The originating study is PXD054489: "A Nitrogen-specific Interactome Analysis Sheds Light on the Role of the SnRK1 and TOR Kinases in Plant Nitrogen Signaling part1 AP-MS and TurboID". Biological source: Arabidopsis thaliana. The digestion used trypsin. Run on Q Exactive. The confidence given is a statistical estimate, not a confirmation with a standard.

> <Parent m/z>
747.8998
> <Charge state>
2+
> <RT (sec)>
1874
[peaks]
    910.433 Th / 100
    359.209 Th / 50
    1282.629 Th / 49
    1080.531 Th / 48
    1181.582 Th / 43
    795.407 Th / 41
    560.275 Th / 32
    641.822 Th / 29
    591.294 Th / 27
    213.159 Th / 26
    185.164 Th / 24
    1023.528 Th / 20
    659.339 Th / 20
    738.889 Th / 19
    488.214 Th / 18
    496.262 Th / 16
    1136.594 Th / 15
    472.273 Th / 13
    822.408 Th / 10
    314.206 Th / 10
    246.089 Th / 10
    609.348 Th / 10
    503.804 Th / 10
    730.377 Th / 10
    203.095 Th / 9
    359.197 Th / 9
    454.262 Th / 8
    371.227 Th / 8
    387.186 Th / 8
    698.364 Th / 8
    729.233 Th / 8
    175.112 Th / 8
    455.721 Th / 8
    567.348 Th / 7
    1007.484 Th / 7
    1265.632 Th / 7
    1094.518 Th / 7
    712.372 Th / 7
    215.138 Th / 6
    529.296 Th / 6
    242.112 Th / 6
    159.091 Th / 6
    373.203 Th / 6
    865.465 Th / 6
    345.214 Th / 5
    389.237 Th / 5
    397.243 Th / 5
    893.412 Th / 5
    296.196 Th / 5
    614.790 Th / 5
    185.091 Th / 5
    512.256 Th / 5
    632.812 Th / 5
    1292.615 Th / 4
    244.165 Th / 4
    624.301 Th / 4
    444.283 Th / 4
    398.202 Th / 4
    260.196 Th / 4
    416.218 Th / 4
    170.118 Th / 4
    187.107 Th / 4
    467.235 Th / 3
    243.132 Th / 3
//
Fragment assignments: 359.209 (y3) | 496.262 (y4) | 609.348 (y5) | 795.407 (y7) | 398.202 (y7++) | 910.433 (y8) | 455.721 (y8++) | 1023.528 (y9) | 512.256 (y9++) | 1080.531 (y10) | 1181.582 (y11) | 591.294 (y11++) | 1282.629 (y12) | 641.822 (y12++) | 698.364 (y13++) | 213.159 (b2) | 314.206 (b3) | 472.273 (b5) | 1136.594 (b11) | 893.412 (y8-NH3) | 1265.632 (y12-NH3) | 632.812 (y12-H2O++) | 296.196 (b3-H2O) | 397.243 (b4-H2O) | 454.262 (b5-H2O) | 567.348 (b6-H2O) | 185.164 (a2) | 444.283 (a5) | 738.889 (precursor-H2O++) | 185.091 (internal PS) | 215.138 (internal LT) | 243.132 (internal EL) | 387.186 (internal TGIN[+0.9840])
Sequence: VLTTGIN[+0.9840]GELHPSR
Chance of being right: 99%
PTMs: deamidation on N7
Elemental formula: C64H107N19O22
Precursor mass error: +0.8 ppm
Backbone bonds with an ion: 10 of 13
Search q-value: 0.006
Stretches of unproven order: G8-E9, P12-R14